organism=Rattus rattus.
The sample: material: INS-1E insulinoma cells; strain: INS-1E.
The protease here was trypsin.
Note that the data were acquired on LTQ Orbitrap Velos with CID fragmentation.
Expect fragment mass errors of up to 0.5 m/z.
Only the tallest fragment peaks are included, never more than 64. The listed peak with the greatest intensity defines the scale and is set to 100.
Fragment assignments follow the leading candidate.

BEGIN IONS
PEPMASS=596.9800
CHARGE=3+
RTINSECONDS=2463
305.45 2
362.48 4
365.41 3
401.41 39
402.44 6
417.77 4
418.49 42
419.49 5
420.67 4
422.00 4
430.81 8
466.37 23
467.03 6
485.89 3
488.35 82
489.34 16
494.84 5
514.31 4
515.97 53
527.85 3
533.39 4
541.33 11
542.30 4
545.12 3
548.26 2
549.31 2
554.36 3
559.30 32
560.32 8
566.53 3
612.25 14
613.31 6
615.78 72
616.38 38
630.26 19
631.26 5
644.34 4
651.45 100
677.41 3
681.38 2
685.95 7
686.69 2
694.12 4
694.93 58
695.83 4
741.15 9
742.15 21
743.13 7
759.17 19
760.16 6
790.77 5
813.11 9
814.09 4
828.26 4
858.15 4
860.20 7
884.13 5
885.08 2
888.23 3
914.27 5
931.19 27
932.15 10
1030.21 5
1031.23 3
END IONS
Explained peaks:
y3 +PER 401.41
y4 +S 488.35
y5 +A 559.30
y6 +A 630.26
y7 +E 759.17
b1 +(itraq8)-L 418.49
b3 +PE 644.34
b6++ +SEA 466.37
b7++ +V 515.97
b9++ +EA 615.78
b10++ +A 651.45
b11++ +S 694.93
y5-H2O 541.33
y6-H2O 612.25
a3 616.38
y3 isotope 402.44
b1 isotope 419.49
y4 isotope 489.34
y5 isotope 560.32
y6 isotope 631.26
y7 isotope 760.16
Assignment: (itraq8)-LPESEAVEAASPER, 99%
Molecular formula: C69[13C]7H125N20[15N]O28
Error: -1.5 ppm
Matched intensity: 74%
Cleavages seen: 8 of 13
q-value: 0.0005
Order not shown by the fragments: P2-E3, S4-A6, P12-R14